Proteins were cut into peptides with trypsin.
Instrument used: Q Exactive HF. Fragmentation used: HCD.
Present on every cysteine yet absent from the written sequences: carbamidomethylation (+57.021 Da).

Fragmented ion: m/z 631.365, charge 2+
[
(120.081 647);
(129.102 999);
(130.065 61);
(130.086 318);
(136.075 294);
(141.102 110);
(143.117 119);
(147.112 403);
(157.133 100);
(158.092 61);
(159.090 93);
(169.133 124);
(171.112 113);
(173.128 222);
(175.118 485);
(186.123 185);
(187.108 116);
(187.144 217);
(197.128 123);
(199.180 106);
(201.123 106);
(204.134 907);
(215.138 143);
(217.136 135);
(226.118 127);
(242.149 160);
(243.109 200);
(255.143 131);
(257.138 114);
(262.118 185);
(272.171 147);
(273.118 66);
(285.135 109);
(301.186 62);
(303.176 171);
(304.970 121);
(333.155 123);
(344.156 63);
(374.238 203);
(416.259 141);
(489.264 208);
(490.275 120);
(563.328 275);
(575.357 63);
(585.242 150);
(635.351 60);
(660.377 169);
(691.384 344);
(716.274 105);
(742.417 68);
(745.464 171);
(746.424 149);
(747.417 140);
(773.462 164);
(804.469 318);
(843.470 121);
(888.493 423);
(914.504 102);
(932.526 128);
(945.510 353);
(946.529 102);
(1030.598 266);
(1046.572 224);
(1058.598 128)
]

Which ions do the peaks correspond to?
147.112 (y1 +K), 204.134 (y2 +G), 374.238 (y4 +GI), 489.264 (y5 +N[+0.9840]), 490.275 (b4), 660.377 (b6 +IG), 773.462 (b7 +L), 888.493 (b8 +N[+0.9840]), 945.510 (b9 +G), 1058.598 (b10 +I), 129.102 (y1-H2O), 130.086 (y1-NH3), 186.123 (y2-H2O), 187.108 (y2-NH3), 745.464 (a7), 1030.598 (a10), 136.075 (Imm-Y)

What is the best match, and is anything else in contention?
RYGLIGLN[+0.9840]GIGK
Confidence: 99%